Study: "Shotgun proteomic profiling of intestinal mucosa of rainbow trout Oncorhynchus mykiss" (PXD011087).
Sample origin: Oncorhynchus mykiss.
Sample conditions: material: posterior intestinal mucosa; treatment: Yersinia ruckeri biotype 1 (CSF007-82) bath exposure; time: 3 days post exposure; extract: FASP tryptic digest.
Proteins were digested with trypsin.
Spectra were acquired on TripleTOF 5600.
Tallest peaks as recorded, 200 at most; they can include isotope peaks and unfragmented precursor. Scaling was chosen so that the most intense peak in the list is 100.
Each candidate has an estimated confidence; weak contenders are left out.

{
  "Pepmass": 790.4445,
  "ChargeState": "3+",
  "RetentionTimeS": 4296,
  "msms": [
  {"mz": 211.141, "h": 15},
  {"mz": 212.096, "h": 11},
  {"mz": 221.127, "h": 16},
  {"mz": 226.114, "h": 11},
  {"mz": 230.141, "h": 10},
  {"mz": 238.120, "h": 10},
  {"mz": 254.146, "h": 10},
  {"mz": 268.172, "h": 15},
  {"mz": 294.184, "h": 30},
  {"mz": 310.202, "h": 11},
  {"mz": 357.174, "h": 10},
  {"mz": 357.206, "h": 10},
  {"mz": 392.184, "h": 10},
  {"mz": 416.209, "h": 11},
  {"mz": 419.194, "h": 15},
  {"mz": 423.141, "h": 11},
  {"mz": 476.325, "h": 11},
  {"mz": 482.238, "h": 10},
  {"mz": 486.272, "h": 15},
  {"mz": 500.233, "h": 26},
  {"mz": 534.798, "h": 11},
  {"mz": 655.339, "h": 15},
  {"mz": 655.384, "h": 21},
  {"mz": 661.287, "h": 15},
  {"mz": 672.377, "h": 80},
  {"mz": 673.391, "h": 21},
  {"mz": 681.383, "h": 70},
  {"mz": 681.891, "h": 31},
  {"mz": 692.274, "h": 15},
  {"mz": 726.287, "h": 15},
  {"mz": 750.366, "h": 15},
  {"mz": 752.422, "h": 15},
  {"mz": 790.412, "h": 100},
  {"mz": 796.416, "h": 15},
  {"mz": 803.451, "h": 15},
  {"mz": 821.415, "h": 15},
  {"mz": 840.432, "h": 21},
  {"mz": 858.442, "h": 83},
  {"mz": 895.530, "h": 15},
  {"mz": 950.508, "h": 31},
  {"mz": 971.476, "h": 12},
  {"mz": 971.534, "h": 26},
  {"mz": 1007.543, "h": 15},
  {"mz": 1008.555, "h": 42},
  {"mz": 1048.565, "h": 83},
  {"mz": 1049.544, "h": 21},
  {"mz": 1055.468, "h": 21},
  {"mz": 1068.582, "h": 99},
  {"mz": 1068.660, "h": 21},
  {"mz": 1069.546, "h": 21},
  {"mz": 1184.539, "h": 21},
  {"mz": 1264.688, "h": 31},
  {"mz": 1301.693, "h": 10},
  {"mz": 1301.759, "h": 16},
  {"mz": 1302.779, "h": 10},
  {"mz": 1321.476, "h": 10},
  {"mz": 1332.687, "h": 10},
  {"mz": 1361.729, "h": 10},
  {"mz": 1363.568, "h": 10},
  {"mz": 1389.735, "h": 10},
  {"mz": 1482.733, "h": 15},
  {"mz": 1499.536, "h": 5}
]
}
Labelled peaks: 1068.582 (y10+), 858.442 (y8+), 672.377 (y6+), 681.383 (y13++), 1008.555 (b10+), 1264.688 (y12+), 500.233 (internal PSSID), 971.534 (y9+), 840.432 (y8-H2O+), 1301.759 (b13+), 486.272 (y9++), 796.416 (b8+), 534.798 (y10++), 1361.729 (y13+)
Likeliest peptide: AKPSSIDPVIPPVPLGEPPVGFR [strong, 90%]
Formula: C111H177N27O30; Error: -1.6 ppm; Explained intensity: 39%; Bonds covered: 7 of 22; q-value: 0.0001; Neutral mass: 2368.312 Da